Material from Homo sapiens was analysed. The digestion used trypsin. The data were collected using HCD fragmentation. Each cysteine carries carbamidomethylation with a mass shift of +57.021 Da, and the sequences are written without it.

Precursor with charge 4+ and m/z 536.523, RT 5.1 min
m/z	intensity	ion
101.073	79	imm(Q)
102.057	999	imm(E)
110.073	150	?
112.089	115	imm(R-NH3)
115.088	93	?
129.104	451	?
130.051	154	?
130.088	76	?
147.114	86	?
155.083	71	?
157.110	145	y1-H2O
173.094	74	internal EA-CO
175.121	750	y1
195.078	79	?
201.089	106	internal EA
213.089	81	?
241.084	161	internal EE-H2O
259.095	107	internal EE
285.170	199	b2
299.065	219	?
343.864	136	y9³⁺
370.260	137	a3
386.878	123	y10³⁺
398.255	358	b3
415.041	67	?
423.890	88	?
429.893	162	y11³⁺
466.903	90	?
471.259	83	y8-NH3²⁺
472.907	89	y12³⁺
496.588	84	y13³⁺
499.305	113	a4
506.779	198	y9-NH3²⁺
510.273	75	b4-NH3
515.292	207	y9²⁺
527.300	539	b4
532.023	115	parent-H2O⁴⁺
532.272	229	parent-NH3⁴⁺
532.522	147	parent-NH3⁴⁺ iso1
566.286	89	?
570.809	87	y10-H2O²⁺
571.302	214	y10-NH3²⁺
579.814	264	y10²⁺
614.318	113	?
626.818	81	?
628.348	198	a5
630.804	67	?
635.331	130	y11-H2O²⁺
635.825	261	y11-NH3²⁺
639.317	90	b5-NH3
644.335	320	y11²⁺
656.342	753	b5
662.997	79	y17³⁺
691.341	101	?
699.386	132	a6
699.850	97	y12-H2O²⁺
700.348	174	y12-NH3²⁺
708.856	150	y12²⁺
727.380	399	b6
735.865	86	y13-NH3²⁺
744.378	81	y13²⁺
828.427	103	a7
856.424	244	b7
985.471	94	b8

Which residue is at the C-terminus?
R, that is, arginine.

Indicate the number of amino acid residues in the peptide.
The peptide is 18 residues long.

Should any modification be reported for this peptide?
No, none to report.

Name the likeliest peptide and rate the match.
RQLEEAEEEAQRANASRR - secure, 99%

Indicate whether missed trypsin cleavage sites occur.
The sequence shows 3: after R1, R12 and R17.

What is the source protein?
Myosin-9 (MYH9, P35579), residues 1877 to 1894.

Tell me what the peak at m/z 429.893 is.
The identity of the m/z 429.893 peak is y11³⁺: the last 11 residues (EEAQRANASRR), charge 3+.

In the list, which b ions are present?
b2, b3, b4, b5, b6, b7 and b8.